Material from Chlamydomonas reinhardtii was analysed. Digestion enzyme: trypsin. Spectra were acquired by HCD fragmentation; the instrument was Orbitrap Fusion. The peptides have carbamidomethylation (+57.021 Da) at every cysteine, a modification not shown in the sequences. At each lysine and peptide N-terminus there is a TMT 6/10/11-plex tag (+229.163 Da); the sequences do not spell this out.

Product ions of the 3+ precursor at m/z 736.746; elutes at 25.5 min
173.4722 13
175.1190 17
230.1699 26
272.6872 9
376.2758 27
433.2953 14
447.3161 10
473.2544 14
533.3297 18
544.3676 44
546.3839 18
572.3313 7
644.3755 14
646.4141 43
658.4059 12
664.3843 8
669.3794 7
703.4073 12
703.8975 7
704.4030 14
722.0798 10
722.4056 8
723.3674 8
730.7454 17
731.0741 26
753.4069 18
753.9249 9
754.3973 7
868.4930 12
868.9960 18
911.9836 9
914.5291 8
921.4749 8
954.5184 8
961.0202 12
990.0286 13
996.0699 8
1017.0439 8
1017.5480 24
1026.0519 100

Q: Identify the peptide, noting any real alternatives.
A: AGDVMNIKW(diox)TNTVLR, probability 90%

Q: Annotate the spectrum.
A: {"y1": 175.1190, "intact tag": 230.1699, "b3": 473.2544, "b4": 572.3313, "b8^2": 644.3755, "y6": 703.4073, "precursor-H2O^3": 730.7454, "precursor-NH3^3": 731.0741, "b9^2": 753.4069, "y12^2": 868.4930, "y12^2 13C": 868.9960, "y7": 921.4749, "y14^2": 954.5184, "b13^2": 961.0202, "b14^2": 1017.5480}

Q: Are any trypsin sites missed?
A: Yes; the enzyme missed 1, after K8.

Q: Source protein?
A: Uncharacterized protein (CHLRE_18g750047v5, A0A2K3CNK7), residues 3766 to 3780; the same sequence is also encoded elsewhere (other genes: 1).

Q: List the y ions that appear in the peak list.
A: y1, y6, y7, y12 and y14.

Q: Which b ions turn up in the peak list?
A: b3, b4, b8, b9, b13 and b14.